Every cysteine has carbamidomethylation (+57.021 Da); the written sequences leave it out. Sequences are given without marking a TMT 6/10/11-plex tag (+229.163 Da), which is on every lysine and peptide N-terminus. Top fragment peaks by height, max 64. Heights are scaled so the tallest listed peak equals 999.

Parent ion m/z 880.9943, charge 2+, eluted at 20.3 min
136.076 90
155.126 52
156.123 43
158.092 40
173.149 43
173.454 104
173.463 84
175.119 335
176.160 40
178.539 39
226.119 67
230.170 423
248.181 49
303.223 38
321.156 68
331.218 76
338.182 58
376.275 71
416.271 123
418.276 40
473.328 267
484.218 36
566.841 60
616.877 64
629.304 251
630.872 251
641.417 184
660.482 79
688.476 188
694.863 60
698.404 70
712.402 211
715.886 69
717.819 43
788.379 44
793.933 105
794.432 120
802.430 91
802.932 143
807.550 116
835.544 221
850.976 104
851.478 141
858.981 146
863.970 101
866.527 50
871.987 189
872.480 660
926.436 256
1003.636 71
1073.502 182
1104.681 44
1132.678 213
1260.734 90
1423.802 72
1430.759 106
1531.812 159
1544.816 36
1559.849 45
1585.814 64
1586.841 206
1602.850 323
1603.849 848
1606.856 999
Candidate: TKFPAEQYYR
Certainty: confident
Lower-ranked matches: none found
Precursor mass error: +4.4 ppm
Bonds covered: 8 of 9
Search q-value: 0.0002
From protein: Translin (TSN, Q15631)
Residues: 77-86
Observed mass: 1759.974 Da
Order taken from the database: P4-A5
Matched peaks: Imm-Y (136.076) | y1-NH3+ (158.092) | y1+ (175.119) | tag ion (230.170) | a1+ (303.223) | y2-NH3+ (321.156) | b1+ (331.218) | y2+ (338.182) | y3-NH3+ (484.218) | b6++ (566.841) | y4+ (629.304) | b7++ (630.872) | a2+ (660.482) | b2+ (688.476) | b8++ (712.402) | y9++ (715.886) | b9++ (793.933) | b9++ 13C (794.432) | a3+ (807.550) | b3+ (835.544) | parent-H2O++ (871.987) | parent-NH3++ (872.480) | y7+ (926.436) | b5+ (1003.636) | y8+ (1073.502) | a6+ (1104.681) | b6+ (1132.678) | b7+ (1260.734) | b8+ (1423.802) | y9+ (1430.759)

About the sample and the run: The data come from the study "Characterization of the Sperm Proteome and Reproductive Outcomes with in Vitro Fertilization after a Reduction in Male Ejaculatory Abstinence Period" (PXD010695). The sample comes from Homo sapiens. Sample details: material: sperm from semen; clinical group: normal. Proteins were digested with trypsin. Acquired on Orbitrap Fusion with HCD.